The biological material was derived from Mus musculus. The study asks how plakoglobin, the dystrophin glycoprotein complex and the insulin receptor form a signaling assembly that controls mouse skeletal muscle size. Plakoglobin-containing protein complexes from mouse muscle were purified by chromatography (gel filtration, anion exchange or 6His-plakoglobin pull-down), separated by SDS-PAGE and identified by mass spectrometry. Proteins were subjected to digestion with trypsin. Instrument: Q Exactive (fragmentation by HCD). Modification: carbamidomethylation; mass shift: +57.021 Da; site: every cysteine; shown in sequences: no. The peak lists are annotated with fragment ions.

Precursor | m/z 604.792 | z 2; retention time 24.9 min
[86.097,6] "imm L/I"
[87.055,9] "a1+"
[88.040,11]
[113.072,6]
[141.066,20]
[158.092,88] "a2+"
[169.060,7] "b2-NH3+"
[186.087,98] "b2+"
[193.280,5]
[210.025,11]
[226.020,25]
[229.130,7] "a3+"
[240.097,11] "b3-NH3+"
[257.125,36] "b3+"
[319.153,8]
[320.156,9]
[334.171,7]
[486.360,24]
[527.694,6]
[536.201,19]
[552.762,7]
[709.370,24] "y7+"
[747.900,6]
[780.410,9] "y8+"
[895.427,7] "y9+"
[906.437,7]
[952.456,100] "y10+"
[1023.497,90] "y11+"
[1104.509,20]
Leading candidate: NAAGS[Formyl]ASSSTSLK (prob. 0.40)
Precursor neutral mass: 1207.569 Da